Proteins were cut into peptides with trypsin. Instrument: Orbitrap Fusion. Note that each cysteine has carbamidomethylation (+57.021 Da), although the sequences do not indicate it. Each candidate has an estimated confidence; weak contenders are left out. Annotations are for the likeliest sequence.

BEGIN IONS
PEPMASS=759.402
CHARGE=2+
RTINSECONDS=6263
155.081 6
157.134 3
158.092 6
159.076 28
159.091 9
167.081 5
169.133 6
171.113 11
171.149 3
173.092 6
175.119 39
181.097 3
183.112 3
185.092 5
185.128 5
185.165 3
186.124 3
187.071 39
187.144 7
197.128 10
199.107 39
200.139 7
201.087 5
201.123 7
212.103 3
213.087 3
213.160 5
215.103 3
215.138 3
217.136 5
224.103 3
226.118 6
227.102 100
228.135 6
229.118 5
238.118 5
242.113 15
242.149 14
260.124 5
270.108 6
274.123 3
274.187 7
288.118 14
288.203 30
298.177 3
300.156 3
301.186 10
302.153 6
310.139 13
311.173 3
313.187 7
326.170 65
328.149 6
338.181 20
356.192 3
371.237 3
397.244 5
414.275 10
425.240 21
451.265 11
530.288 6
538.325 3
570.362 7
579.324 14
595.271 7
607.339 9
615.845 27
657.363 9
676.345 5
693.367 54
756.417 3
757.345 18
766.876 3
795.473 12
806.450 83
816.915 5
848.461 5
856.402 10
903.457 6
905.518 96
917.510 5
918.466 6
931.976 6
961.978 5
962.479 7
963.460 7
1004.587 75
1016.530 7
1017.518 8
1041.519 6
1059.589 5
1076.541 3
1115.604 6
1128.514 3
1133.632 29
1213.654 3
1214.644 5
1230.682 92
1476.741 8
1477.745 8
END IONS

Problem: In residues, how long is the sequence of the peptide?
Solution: 13 residues in total.

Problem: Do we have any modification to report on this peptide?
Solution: No.

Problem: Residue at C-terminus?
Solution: R, that is, arginine.

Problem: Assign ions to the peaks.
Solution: 175.119 is y1 +R, 338.181 is y2 +Y, 451.265 is y3 +L, 579.324 is y4 +Q, 693.367 is y5 +N, 806.450 is y6 +L, 905.518 is y7 +V, 1004.587 is y8 +V, 1133.632 is y9 +E, 1230.682 is y10 +P, 615.845 is y10^2, 187.071 is b2 +DA, 288.118 is b3 +T, 158.092 is y1-NH3, 676.345 is y5-NH3, 1213.654 is y10-NH3, 657.363 is y11-H2O^2, 270.108 is b3-H2O, 595.271 is b6-H2O, 159.076 is a2, 260.124 is a3, 155.081 is internal-AT-H2O, 171.113 is internal-TP-CO, 173.092 is internal-AT, 181.097 is internal-TP-H2O, 185.165 is internal-VL-CO, 199.107 is internal-TP, 200.139 is internal-LN-CO, 201.123 is internal-EV-CO, 213.160 is internal-VL, 227.102 is internal-PE, 228.135 is internal-LN, 229.118 is internal-EV, 242.149 is internal-QL, 310.139 is internal-TPE-H2O, 326.170 is internal-PEV, 328.149 is internal-TPE, 356.192 is internal-LNQ, 425.240 is internal-PEVV, 538.325 is internal-PEVVL

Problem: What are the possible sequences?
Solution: DATPEVVLNQLYR
P(correct): 99%